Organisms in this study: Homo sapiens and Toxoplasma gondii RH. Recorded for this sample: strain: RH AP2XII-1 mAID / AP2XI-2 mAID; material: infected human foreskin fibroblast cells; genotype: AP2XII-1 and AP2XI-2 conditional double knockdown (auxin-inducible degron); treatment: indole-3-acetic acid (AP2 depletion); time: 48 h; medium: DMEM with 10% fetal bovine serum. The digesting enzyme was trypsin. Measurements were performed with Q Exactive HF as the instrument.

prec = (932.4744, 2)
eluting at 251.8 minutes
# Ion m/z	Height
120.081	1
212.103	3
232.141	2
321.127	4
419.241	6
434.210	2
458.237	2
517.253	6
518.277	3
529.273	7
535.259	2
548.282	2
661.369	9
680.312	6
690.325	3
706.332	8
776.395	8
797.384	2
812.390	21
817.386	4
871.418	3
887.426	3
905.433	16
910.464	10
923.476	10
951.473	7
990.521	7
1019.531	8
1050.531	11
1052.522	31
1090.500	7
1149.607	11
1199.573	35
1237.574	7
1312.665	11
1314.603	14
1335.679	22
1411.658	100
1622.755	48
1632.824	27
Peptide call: [Delta:H(2)C(2)]-M[Oxidation]FLTYVVRPGEAPEGR
Certainty: 85%
PTMs: an acetaldehyde adduct on the N-terminus and oxidation on M1
Error: -0.4 ppm
Explained intensity: 32%
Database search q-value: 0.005
Protein: Multi-pass transmembrane protein (BN1205_046940, B9PUL3)
Location: 1-16
Organism: Toxoplasma gondii
Observed mass: 1862.934 Da
Residues the ladder does not order: M1-F2, Y5-V6, V7-R8, G10-E11, P13-E14, G15-R16
Assignments:
* 120.081 = immonium F
* 232.141 = y(2)
* 321.127 = b(2)
* 434.210 = b(3)
* 458.237 = y(4)
* 517.253 = b(4)-H2O
* 529.273 = y(5)
* 535.259 = b(4)
* 680.312 = b(5)-H2O
* 797.384 = b(6)
* 812.390 = y(8)
* 923.476 = parent-H2O 2+
* 951.473 = y(9)-NH3
* 1050.531 = y(10)-NH3
* 1149.607 = b(9)
* 1312.665 = y(12)-NH3
* 1335.679 = b(11)
* 1632.824 = b(14)
Further peaks fit a co-eluting peptide: KIPNPDFFEDLEPFR [z=2] - y(3) 419.241, y(4) 548.282, y(5) 661.369, y(6) 776.395, y(7) 905.433, y(9) 1199.573, y(10) 1314.603, y(11) 1411.658, y(13) 1622.755